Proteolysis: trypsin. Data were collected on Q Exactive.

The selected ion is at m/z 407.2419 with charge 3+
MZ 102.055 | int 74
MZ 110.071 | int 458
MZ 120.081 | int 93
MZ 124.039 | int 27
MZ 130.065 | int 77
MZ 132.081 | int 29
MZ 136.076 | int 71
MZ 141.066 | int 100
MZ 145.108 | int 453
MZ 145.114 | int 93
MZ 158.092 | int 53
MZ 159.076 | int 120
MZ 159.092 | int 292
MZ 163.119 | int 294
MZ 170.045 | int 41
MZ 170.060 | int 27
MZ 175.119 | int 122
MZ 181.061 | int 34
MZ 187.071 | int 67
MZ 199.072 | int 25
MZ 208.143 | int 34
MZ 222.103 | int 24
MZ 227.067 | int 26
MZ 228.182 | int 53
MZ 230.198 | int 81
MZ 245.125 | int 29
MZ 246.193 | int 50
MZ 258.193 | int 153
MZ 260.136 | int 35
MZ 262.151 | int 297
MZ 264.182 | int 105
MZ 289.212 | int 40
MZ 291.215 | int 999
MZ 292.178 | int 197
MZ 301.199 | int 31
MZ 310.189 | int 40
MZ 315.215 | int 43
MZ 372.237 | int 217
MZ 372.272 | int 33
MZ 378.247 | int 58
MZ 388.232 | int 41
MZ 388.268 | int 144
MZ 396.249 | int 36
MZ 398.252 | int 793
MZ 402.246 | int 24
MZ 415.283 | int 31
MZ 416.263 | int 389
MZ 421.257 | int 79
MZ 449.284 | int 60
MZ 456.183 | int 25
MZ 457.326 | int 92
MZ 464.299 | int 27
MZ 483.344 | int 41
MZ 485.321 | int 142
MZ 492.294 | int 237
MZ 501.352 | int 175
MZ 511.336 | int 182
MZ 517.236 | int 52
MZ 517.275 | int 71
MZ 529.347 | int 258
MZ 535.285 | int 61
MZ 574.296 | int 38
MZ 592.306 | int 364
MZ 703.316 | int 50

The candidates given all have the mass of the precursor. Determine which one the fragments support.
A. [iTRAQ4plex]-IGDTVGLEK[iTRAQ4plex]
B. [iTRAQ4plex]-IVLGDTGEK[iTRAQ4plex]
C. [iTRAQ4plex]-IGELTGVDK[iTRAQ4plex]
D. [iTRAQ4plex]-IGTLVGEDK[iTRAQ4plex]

[iTRAQ4plex]-IGTLVGEDK[iTRAQ4plex], option D.

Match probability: 0.99
Peaks accounted for: 291.215 -> y1; 535.285 -> y3; 592.306 -> y4; 258.193 -> b1; 315.215 -> b2; 416.263 -> b3; 529.347 -> b4; 388.232 -> y2-H2O; 517.275 -> y3-H2O; 574.296 -> y4-H2O; 398.252 -> b3-H2O; 511.336 -> b4-H2O; 230.198 -> a1; 388.268 -> a3; 501.352 -> a4; 141.066 -> int GT-H2O; 159.076 -> int GT; 187.071 -> int GE; 102.055 -> imm E; 145.108 -> intact tag